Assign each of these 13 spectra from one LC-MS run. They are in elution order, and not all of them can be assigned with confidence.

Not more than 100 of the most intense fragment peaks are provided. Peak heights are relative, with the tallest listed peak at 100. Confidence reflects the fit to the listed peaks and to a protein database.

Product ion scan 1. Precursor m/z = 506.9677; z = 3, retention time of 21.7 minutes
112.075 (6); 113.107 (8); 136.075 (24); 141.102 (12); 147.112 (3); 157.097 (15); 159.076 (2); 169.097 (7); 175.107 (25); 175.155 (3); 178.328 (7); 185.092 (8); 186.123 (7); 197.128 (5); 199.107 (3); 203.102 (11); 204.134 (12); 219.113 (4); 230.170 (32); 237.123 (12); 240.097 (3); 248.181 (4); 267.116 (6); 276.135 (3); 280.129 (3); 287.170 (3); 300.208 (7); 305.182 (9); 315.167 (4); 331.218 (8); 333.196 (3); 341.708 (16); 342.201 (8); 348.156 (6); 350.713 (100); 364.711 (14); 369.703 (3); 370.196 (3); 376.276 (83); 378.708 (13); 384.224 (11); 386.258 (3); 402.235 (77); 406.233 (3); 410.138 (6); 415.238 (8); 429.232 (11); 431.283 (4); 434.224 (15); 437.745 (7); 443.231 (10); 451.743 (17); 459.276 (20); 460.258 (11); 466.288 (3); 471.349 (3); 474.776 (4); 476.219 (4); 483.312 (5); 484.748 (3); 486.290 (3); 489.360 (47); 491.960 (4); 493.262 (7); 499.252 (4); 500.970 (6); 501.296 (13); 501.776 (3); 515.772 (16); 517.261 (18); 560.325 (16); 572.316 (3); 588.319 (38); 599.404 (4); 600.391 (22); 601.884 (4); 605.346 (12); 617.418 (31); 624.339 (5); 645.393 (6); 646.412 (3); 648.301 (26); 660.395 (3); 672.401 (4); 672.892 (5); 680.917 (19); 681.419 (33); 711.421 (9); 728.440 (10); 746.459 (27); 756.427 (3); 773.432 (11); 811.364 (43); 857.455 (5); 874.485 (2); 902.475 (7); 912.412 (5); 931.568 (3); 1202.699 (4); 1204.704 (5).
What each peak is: y1 +K(tmt) at 376.276 | y2 +I at 489.360 | y3 +Q at 617.418 | b1 +(tmt)-T at 331.218 | b3 +AG at 459.276 | b7 at 902.475 | y2-H2O at 471.349 | y3-H2O at 599.404 | y3-NH3 at 600.391 | a3 at 431.283 | a7 at 874.485 | precursor-H2O+++ at 500.970 | precursor-NH3+++ at 501.296 | tag ion at 230.170
Plausible peptides: {"(tmt)-TAGDQISQIK(tmt)": "fairly confident, 95%"}
Calculated mass: 1517.8819 Da
Intensity explained: 23%
Source protein: Isoform 1 of Nebulin (NEB, P20929-1)
Location: 5431-5440
Species: Homo sapiens
Measured neutral mass: 1517.881 Da

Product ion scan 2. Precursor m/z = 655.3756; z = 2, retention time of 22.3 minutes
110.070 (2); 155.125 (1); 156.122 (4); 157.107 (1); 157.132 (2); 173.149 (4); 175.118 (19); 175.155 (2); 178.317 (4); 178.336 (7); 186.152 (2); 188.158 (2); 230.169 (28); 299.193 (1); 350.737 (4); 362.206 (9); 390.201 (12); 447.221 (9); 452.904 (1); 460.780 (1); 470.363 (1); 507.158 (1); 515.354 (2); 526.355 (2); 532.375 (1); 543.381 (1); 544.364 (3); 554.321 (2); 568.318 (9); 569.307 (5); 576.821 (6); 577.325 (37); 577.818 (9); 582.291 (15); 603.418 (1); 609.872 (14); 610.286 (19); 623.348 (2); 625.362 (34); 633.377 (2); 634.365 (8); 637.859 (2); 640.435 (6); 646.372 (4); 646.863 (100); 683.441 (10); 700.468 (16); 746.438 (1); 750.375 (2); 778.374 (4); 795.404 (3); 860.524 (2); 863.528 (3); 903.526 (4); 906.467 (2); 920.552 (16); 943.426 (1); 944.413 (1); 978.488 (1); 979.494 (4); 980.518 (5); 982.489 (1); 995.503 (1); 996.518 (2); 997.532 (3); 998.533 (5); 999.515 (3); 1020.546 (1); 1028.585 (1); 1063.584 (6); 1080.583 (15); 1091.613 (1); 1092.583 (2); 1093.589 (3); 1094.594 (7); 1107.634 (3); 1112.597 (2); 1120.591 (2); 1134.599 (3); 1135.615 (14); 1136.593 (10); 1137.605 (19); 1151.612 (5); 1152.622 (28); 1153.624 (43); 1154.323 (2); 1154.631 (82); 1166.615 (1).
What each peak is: y1 +R at 175.118 | y2 +K(tmt) at 532.375 | y3 +A at 603.418 | y4 +P at 700.468 | y4++ at 350.737 | y5 +Y at 863.528 | y6 +G at 920.552 | y6++ at 460.780 | b1 +(tmt)-C(cam) at 390.201 | b2 +G at 447.221 | b3 +Y at 610.286 | b5 +PA at 778.374 | b6++ +K(tmt) at 568.318 | y1-H2O at 157.107 | y2-NH3 at 515.354 | y4-NH3 at 683.441 | y6-NH3 at 903.526 | a1 at 362.206 | a3 at 582.291 | a5 at 750.375 | precursor-H2O++ at 646.372 | precursor-NH3++ at 646.863 | internal PAK(tmt) at 526.355 | tag ion at 230.169
Plausible peptides: {"(tmt)-C(cam)GYPAK(tmt)R": "confident, 99%"}
Calculated mass: 1308.7378 Da
Intensity explained: 39%
Source protein: Large ribosomal subunit protein eL37 (RPL37, P61927)
Location: 37-43
Species: Homo sapiens
Measured neutral mass: 1308.737 Da

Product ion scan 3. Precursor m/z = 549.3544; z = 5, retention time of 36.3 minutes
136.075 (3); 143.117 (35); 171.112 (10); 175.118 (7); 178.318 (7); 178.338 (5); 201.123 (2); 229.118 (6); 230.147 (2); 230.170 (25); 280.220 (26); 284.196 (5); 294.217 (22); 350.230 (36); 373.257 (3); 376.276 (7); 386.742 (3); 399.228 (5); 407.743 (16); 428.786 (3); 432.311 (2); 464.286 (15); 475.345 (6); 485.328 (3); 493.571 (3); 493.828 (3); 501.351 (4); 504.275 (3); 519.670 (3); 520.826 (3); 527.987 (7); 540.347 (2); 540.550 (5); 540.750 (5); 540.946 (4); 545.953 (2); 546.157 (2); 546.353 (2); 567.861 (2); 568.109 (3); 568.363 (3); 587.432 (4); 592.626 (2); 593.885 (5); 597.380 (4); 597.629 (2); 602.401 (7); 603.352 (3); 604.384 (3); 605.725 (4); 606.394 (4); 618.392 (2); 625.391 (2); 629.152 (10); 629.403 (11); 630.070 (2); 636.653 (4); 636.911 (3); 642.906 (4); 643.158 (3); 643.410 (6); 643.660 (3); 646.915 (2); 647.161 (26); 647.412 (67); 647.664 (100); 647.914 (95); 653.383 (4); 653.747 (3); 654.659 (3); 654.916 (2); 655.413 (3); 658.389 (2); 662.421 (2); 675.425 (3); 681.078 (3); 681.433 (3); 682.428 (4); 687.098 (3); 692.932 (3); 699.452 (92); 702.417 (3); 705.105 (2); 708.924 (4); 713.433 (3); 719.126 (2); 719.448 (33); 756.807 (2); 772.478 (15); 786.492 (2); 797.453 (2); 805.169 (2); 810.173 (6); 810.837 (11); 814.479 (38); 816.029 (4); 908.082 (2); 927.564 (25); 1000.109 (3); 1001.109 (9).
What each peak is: y1 +K(tmt) at 376.276 | y2 +V at 475.345 | y3 +E at 604.384 | y4 +A at 675.425 | y5 +P at 772.478 | y5++ at 386.742 | y7++ +GK(tmt) at 593.885 | y9++ +TE at 708.924 | y13+++ at 687.098 | y14+++ +P at 719.448 | b1 +(tmt)-K(tmt) at 587.432 | b1++ at 294.217 | b4++ +PTA at 428.786 | b5++ +I at 485.328 | b8+++ +K(tmt)TE at 519.670 | b13+++ at 756.807 | precursor-NH3^5 at 545.953 | tag ion at 230.170 | precursor-NH3^5 M+1 at 546.157 | precursor-NH3^5 M+2 at 546.353
Plausible peptides: {"(tmt)-K(tmt)PTAIK(tmt)TEGK(tmt)PAEVK(tmt)": "fairly confident, 90%"}
Calculated mass: 2741.7393 Da
Intensity explained: 15%
Source protein: Microtubule-associated protein 4 (MAP4, P27816)
Location: 833-847
Species: Homo sapiens
Measured neutral mass: 2741.736 Da

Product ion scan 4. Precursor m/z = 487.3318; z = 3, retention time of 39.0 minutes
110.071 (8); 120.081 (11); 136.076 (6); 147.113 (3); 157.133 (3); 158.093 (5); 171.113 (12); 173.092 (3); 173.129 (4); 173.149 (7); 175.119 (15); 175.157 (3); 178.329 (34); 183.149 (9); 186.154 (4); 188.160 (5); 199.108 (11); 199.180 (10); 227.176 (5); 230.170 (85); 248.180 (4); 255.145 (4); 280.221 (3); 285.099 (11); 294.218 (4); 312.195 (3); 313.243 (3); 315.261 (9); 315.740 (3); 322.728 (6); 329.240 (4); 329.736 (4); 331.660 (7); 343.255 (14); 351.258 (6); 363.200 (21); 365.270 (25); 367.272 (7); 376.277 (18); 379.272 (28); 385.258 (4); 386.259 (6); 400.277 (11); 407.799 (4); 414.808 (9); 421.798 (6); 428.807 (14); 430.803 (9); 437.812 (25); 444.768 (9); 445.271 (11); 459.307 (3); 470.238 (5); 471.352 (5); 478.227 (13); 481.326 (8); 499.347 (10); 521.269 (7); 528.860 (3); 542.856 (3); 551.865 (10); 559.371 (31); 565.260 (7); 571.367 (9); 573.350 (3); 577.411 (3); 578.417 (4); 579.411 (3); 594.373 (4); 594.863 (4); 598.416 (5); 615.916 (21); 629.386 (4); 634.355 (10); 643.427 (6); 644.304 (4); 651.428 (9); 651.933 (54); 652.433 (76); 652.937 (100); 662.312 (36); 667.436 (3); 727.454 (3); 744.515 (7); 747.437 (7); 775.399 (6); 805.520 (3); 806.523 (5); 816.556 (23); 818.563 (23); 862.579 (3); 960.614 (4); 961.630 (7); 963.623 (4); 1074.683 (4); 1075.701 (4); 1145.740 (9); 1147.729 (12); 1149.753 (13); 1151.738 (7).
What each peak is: y1 +K(tmt) at 376.277 | y2++ +K(tmt) at 367.272 | y3 +E at 862.579 | y4++ +V at 481.326 | y6++ +GV at 559.371 | b1 +(tmt)-L at 343.255 | b2 +G at 400.277 | b3 +V at 499.347 | b4 +V at 598.416 | b5 +E at 727.454 | b6++ +K(tmt) at 542.856 | a1 at 315.261 | a3 at 471.352 | tag ion at 230.170
Plausible peptides: {"(tmt)-LGVVEK(tmt)K(tmt)": "fairly confident, 85%"}
Calculated mass: 1458.9742 Da
Intensity explained: 19%
Source protein: Dihydroxyacetone phosphate acyltransferase (GNPAT, O15228)
Location: 638-644
Species: Homo sapiens
Measured neutral mass: 1458.974 Da

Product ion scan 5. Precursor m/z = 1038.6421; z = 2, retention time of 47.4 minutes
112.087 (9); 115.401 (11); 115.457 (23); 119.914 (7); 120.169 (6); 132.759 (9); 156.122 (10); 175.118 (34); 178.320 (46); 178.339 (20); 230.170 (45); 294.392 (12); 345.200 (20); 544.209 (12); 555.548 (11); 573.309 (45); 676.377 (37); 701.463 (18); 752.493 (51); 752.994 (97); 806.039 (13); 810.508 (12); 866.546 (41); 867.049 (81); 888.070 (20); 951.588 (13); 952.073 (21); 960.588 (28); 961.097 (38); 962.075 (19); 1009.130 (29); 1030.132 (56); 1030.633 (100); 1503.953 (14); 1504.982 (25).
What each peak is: y1 +R at 175.118 | y5 at 676.377 | y8 +LK(tmt)K(tmt) at 1503.953 | y8++ at 752.493 | y10++ +LD at 866.546 | b1 +(tmt)-D at 345.200 | b3 +LD at 573.309 | b8++ at 806.039 | b10++ +YQ at 951.588 | precursor-NH3++ at 1030.132 | R-NH3 immonium at 112.087 | tag ion at 230.170 | y10++ M+1 at 867.049 | precursor-NH3++ M+1 at 1030.633
Plausible peptides: {"(tmt)-DLDLK(tmt)K(tmt)PIYQR": "fairly confident, 95%"}
Calculated mass: 2075.2711 Da
Intensity explained: 54%
Source protein: S-adenosylmethionine synthase isoform type-2 (MAT2A, P31153)
Location: 363-373
Species: Homo sapiens
Measured neutral mass: 2075.270 Da

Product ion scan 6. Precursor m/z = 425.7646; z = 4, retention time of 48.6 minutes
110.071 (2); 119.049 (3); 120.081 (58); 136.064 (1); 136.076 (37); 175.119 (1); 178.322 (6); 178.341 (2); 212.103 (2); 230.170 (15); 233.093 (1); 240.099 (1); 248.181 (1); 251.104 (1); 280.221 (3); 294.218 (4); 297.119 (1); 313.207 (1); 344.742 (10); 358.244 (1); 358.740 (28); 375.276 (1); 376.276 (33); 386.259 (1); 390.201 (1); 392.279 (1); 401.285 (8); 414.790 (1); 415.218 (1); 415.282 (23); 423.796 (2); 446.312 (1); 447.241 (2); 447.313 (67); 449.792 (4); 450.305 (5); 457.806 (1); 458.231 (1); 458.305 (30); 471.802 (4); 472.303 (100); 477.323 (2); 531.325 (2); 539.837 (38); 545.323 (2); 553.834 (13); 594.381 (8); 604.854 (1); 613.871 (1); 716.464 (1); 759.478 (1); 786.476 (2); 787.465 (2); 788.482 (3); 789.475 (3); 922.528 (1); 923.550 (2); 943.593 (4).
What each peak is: y1 +K(tmt) at 376.276 | y2 +A at 447.313 | y3 +F at 594.381 | b1++ +(tmt)-K(tmt) at 294.218 | b2++ +E at 358.740 | b3++ +L at 415.282 | b4 +N at 943.593 | b4++ at 472.303 | b5++ +Y at 553.834 | b5-NH3++ at 545.323 | F immonium at 120.081 | Y immonium at 136.076 | tag ion at 230.170
Plausible peptides: {"(tmt)-K(tmt)ELNYFAK(tmt)": "confident, 99%"}
Calculated mass: 1699.0277 Da
Intensity explained: 71%
Source protein: Phosphoglycerate kinase 1 (PGK1, P00558)
Location: 192-199
Species: Homo sapiens
Measured neutral mass: 1699.029 Da

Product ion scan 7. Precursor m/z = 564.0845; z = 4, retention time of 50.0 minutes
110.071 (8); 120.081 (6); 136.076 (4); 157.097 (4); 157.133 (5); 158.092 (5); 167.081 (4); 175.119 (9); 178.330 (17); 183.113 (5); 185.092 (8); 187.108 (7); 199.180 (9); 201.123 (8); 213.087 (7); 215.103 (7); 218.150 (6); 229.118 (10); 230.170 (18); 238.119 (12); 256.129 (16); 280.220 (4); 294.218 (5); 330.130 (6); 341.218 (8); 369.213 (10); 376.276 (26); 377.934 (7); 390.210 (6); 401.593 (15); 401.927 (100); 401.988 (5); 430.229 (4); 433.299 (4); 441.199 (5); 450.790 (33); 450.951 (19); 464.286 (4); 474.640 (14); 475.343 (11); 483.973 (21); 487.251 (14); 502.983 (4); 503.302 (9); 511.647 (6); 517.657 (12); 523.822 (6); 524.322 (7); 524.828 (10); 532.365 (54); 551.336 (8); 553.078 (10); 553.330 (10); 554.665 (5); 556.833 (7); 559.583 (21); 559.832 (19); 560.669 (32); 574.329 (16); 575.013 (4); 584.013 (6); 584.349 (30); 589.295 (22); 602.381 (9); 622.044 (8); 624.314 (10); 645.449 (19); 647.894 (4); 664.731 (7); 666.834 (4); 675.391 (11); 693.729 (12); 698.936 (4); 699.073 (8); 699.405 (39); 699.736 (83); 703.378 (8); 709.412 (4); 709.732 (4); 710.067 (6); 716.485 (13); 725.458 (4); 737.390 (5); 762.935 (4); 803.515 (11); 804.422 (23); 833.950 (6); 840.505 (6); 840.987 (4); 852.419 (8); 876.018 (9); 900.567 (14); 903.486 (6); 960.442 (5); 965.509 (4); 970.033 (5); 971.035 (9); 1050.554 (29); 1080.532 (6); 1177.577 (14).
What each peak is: y1 +R at 175.119 | y3 +QS at 390.210 | y4 +L at 503.302 | y5 +A at 574.329 | y6 +E at 703.378 | y7 +T at 804.422 | y8 +V at 903.486 | y9 +F at 1050.554 | y13++ at 833.950 | b1++ +(tmt)-K(tmt) at 294.218 | b5++ at 602.381 | b5+++ at 401.927 | b6+++ +F at 450.951 | b7++ +V at 725.458 | b7+++ at 483.973 | b8+++ +T at 517.657 | b9++ +E at 840.505 | b9+++ at 560.669 | b10++ +A at 876.018 | b10+++ at 584.349 | b11+++ +L at 622.044 | b12+++ +Q at 664.731 | y1-NH3 at 158.092 | precursor-H2O++++ at 559.583 | precursor-NH3++++ at 559.832 | F immonium at 120.081 | tag ion at 230.170
Plausible peptides: {"(tmt)-K(tmt)SGK(tmt)DFVTEALQSR": "confident, 99%"}
Calculated mass: 2252.3097 Da
Intensity explained: 36%
Source protein: Phosphomevalonate kinase (PMVK, Q15126)
Location: 19-32
Species: Homo sapiens
Measured neutral mass: 2252.309 Da

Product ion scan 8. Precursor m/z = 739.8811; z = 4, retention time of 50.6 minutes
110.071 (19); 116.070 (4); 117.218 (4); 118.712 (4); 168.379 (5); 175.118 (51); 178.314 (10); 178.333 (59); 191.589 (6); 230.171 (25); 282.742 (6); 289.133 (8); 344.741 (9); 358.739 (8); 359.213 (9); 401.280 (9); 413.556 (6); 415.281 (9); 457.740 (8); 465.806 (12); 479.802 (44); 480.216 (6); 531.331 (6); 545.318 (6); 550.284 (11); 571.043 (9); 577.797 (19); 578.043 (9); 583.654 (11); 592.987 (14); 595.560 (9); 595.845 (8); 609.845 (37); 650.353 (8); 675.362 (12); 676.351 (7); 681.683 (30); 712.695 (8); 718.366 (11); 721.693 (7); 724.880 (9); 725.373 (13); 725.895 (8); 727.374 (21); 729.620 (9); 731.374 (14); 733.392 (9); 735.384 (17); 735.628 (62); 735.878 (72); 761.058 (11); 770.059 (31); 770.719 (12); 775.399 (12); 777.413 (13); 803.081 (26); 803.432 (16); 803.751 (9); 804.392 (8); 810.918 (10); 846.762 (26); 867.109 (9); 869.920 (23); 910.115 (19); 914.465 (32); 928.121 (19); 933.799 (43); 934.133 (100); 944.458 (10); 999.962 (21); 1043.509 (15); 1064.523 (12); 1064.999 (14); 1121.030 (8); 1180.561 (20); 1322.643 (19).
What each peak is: y1 +R at 175.118 | y4 +MLM at 550.284 | y6 +QV at 777.413 | y7 +H at 914.465 | y7++ at 457.740 | y8 +E at 1043.509 | y9 +H at 1180.561 | y13++ at 804.392 | y14++ +M at 869.920 | y16++ +ME at 999.962 | y18++ +LE at 1121.030 | b1 +(tmt)-E at 359.213 | b2++ +K(tmt) at 358.739 | b3++ +L at 415.281 | b4++ +E at 479.802 | b5++ +M at 545.318 | b6++ +E at 609.845 | b7++ +M at 675.362 | b9++ +EA at 775.399 | b10++ +A at 810.918 | b11+++ +R at 592.987 | b13+++ +HE at 681.683 | b14+++ +H at 727.374 | b15+++ +Q at 770.059 | b16+++ +V at 803.081 | b17+++ +M at 846.762 | b19+++ +LM at 928.121 | y2-NH3 at 289.133 | b8-NH3++ at 731.374 | precursor-H2O++++ at 735.384 | precursor-NH3++++ at 735.628 | H immonium at 110.071 | tag ion at 230.171 | precursor-NH3++++ M+1 at 735.878
Plausible peptides: {"(tmt)-EK(tmt)LEMEMEAARHEHQVMLMR": "confident, 99%"}
Calculated mass: 2955.4957 Da
Intensity explained: 56%
Source protein: Non-POU domain-containing octamer-binding protein (NONO, Q15233)
Location: 294-313
Species: Homo sapiens
Measured neutral mass: 2955.495 Da

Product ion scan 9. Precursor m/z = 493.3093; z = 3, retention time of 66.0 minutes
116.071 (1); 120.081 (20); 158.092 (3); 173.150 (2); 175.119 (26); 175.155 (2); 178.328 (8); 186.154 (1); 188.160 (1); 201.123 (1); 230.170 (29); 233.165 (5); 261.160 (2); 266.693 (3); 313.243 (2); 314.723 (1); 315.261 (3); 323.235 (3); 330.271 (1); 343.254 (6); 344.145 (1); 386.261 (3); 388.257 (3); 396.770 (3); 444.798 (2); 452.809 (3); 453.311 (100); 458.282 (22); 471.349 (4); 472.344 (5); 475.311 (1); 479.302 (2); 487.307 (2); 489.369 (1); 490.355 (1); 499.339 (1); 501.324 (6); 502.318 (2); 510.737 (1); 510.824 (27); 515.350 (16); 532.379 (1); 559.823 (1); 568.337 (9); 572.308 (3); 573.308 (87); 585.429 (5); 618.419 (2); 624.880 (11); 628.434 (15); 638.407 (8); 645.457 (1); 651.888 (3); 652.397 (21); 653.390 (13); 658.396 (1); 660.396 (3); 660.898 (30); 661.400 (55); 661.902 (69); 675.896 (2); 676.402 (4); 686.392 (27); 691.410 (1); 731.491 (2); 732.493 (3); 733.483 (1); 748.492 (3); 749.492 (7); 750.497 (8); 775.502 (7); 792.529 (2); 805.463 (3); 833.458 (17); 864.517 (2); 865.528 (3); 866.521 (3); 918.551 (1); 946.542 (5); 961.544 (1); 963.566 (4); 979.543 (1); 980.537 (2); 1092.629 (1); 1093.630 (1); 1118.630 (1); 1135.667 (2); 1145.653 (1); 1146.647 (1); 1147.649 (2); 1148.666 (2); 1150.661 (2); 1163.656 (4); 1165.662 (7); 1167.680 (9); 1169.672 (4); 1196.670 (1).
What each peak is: y1 +R at 175.119 | y2 +K(tmt) at 532.379 | y2++ at 266.693 | y3 +L at 645.457 | y3++ at 323.235 | y4 +F at 792.529 | y4++ at 396.770 | y5++ +L at 453.311 | y6++ +D at 510.824 | y7 +D at 1135.667 | y7++ at 568.337 | b1 +(tmt)-L at 343.254 | b2 +D at 458.282 | b3 +D at 573.308 | b4 +L at 686.392 | b5 +F at 833.458 | b6 +L at 946.542 | y1-NH3 at 158.092 | y2-NH3 at 515.350 | y3-NH3 at 628.434 | y3-NH3++ at 314.723 | y4-NH3 at 775.502 | y4-NH3++ at 388.257 | y5-NH3++ at 444.798 | y7-NH3 at 1118.630 | y7-NH3++ at 559.823 | a1 at 315.261 | a4 at 658.396 | a5 at 805.463 | a6 at 918.551 | precursor-H2O+++ at 487.307 | internal LF-CO at 233.165 | internal LF at 261.160 | internal DDL at 344.145 | internal LK(tmt) at 471.349 | internal FLK(tmt) at 618.419 | F immonium at 120.081 | tag ion at 230.170
Plausible peptides: {"(tmt)-LDDLFLK(tmt)R": "confident, 99%"}
Calculated mass: 1476.9070 Da
Intensity explained: 57%
Source protein: Leucine-rich PPR motif-containing protein, mitochondrial (LRPPRC, P42704)
Location: 1351-1358
Species: Homo sapiens
Measured neutral mass: 1476.906 Da

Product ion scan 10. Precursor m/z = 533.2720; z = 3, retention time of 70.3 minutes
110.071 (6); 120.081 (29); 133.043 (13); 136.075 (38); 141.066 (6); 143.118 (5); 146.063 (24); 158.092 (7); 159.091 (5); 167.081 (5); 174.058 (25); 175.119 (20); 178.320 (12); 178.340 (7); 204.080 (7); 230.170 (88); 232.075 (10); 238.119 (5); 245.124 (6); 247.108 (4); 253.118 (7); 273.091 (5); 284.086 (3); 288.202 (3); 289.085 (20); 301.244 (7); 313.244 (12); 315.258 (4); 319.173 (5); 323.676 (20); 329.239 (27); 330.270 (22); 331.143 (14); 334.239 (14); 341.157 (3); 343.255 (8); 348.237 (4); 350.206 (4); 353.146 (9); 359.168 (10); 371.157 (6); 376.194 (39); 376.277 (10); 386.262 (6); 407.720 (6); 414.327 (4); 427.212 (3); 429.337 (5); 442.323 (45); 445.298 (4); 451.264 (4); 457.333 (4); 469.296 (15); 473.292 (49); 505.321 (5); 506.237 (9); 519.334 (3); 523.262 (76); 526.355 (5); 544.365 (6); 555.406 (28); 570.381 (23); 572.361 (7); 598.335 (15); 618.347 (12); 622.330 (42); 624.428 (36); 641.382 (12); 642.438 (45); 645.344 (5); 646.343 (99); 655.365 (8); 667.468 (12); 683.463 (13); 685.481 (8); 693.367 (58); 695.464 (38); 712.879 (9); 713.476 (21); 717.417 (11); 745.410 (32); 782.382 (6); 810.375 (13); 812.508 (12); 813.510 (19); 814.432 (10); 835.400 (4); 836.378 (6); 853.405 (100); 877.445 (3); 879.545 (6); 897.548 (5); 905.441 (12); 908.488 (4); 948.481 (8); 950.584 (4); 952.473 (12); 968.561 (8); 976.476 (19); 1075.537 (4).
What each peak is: y1 +R at 175.119 | y3 +GS at 319.173 | y4 +G at 376.194 | y5 +F at 523.262 | y6 +V at 622.330 | y7 +A at 693.367 | y8 +C(cam) at 853.405 | y9 +V at 952.473 | y10++ +K(tmt) at 655.365 | y11++ +D at 712.879 | b1 +(ac)-M at 174.058 | b2 +D at 289.085 | b3 +K(tmt) at 646.343 | b3++ at 323.676 | b4 +V at 745.410 | b5 +C(cam) at 905.441 | b6 +A at 976.476 | b7 +V at 1075.537 | y1-NH3 at 158.092 | y2-NH3 at 245.124 | y4-NH3 at 359.168 | y5-NH3 at 506.237 | y8-NH3 at 836.378 | a1 at 146.063 | a3 at 618.347 | a4 at 717.417 | a5 at 877.445 | a6 at 948.481 | internal C(cam)A-CO at 204.080 | internal C(cam)A at 232.075 | internal VC(cam)A at 331.143 | internal K(tmt)V-CO at 429.337 | internal DK(tmt)-CO at 445.298 | internal K(tmt)V at 457.333 | internal DK(tmt) at 473.292 | internal DK(tmt)V at 572.361 | F immonium at 120.081 | C(cam) immonium at 133.043 | tag ion at 230.170
Plausible peptides: {"(ac)-MDK(tmt)VC(cam)AVFGGSR": "confident, 99%"}
Calculated mass: 1596.7955 Da
Intensity explained: 57%
Source protein: 3-oxoacyl-[acyl-carrier-protein] reductase (CBR4, Q8N4T8)
Location: 1-12
Species: Homo sapiens
Measured neutral mass: 1596.794 Da

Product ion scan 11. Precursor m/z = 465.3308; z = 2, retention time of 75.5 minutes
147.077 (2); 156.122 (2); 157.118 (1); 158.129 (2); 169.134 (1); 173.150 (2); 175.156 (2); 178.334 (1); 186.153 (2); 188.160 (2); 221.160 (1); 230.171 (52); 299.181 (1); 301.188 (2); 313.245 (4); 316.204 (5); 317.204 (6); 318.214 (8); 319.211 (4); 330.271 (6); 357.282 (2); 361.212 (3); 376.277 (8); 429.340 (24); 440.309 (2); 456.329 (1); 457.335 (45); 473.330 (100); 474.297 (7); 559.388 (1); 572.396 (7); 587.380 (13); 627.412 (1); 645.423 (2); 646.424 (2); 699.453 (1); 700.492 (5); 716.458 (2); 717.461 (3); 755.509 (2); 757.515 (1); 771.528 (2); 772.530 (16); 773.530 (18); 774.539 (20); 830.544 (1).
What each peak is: none made
Plausible peptides: no reliable match
Measured neutral mass: 928.647 Da

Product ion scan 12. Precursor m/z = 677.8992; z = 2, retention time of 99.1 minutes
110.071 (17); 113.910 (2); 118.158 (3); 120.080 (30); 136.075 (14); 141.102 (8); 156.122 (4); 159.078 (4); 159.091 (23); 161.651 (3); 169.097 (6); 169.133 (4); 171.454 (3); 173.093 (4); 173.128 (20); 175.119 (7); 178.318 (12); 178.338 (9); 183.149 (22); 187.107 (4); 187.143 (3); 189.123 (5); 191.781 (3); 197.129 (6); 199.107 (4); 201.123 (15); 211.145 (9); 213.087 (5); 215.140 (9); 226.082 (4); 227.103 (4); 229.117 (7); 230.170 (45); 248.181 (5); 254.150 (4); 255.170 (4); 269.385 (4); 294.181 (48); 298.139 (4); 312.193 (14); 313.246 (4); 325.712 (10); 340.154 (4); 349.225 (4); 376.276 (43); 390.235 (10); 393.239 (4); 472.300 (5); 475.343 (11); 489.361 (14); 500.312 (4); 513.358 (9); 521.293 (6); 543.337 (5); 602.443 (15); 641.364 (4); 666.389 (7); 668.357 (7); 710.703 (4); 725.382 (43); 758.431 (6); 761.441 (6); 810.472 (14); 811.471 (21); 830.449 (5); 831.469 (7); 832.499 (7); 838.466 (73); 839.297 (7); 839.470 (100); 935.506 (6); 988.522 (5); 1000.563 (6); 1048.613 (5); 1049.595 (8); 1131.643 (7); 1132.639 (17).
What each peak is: none made
Plausible peptides: unassigned
Measured neutral mass: 1353.784 Da

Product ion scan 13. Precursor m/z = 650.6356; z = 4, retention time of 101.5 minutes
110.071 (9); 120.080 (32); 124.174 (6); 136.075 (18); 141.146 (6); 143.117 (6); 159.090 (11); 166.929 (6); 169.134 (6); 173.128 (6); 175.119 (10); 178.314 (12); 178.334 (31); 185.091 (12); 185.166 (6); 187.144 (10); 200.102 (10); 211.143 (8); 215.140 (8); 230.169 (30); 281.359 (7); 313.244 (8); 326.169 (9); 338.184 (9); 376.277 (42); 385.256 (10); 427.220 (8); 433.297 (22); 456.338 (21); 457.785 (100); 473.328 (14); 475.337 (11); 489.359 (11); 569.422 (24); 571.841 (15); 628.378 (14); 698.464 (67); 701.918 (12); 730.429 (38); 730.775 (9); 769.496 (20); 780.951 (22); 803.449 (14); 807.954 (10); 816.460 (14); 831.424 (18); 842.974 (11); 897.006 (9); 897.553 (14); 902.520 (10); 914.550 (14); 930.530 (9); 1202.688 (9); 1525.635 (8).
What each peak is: y1 +R at 175.119 | y6 at 914.550 | y6++ at 457.785 | y8++ +LD at 571.841 | y9++ +L at 628.378 | y10++ +F at 701.918 | y11++ +G at 730.429 | y12++ +T at 780.951 | y13++ +A at 816.460 | b2 +(tmt)-LL at 456.338 | b3 +L at 569.422 | b4 +E at 698.464 | b5 +A at 769.496 | b6 +Q at 897.553 | y13-NH3++ at 807.954 | y14-H2O++ at 842.974 | internal AQ at 200.102 | internal LDP at 326.169 | F immonium at 120.080 | tag ion at 230.169
Plausible peptides: {"(tmt)-LLLEAQAATGFLLDPVK(tmt)GER": "confident, 99%"}
Calculated mass: 2598.5151 Da
Intensity explained: 56%
Source protein: Plectin (PLEC, Q15149)
Location: 3859-3878
Species: Homo sapiens
Measured neutral mass: 2598.513 Da

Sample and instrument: The sample analysed here came from Homo sapiens. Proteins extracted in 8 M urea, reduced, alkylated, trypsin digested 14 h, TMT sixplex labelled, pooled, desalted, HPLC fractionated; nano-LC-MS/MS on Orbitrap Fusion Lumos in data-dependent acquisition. Experimental condition: material: cultured cells. Peptides were generated by digestion with trypsin. The spectra come from Orbitrap Fusion Lumos, and fragmentation was by HCD.